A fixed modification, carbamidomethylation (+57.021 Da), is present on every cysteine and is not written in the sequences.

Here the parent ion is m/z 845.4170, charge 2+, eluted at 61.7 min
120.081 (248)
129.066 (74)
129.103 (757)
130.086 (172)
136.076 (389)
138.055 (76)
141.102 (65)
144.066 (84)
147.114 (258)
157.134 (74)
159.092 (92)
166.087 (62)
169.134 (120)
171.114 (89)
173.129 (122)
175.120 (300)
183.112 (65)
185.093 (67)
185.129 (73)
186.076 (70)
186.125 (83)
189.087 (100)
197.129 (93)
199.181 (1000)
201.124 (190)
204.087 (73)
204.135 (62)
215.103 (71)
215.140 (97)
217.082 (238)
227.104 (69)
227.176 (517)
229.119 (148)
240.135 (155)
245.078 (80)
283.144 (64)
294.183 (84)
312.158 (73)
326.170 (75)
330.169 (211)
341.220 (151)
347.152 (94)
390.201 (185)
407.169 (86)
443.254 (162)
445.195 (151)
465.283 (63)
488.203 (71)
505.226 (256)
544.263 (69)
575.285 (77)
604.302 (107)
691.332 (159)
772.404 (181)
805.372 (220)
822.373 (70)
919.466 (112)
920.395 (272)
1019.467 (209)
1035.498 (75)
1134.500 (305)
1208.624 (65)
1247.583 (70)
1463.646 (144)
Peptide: LITDIDVDNSVDNEK
Estimated probability: 99%
PTMs: none
Chemical formula: C70H116N18O30
Monoisotopic mass: 1688.8105 Da
Mass error: +5.3 ppm
Share of listed intensity explained: 62%
Measured neutral mass: 1688.819 Da
Ion assignments: 199.181 a2; 129.103 y1-18; 227.176 b2; 1134.500 y10; 920.395 y8; 147.114 y1; 505.226 y4; 217.082 int. TD; 805.372 y7; 330.169 int. ITD; 1019.467 y9; 201.124 int. DI-28; 390.201 y3; 130.086 y1-17; 443.254 b4; 691.332 y6; 445.195 int. TDID; 229.119 int. DI; 1463.646 y13; 604.302 y5; 189.087 int. TD-28; 215.140 int. IT; 197.129 int. IT-18; 312.158 int. ITD-18; 215.103 int. DV; 488.203 y4-17; 1247.583 y11

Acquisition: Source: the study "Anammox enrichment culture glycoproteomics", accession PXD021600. Species in the dataset: Candidatus Kuenenia stuttgartensis and Candidatus Brocadia sapporoensis. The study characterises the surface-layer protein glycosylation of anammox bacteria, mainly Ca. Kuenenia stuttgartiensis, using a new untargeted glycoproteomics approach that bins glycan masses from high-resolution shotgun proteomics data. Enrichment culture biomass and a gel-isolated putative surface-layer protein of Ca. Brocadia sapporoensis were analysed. Conditions of this sample: material: enrichment culture biomass. Proteolytic enzyme: trypsin. The instrument in this experiment was Q Exactive; ions were fragmented by HCD.